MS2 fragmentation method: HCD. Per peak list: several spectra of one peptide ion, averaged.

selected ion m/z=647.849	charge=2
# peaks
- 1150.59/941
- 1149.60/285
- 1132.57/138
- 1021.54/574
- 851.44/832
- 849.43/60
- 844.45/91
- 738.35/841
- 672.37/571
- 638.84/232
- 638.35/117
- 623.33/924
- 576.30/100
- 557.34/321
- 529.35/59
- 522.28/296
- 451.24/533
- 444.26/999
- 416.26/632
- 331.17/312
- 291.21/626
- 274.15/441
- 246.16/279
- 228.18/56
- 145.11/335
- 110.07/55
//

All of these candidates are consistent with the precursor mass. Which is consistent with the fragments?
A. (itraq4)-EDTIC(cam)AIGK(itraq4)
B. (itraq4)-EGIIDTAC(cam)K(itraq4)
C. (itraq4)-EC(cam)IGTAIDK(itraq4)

Option: B; peptide: (itraq4)-EGIIDTAC(cam)K(itraq4). b and y ions with a match: 3 for A, 13 for B and 3 for C.

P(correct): 99%
Explained peaks: 291.21 y1, 451.24 y2, 522.28 y3, 623.33 y4, 738.35 y5, 851.44 y6, 1021.54 y8, 274.15 b1, 331.17 b2, 444.26 b3, 557.34 b4, 672.37 b5, 844.45 b7, 246.16 a1, 416.26 a3, 529.35 a4, 638.84 parent-H2O++, 145.11 whole tag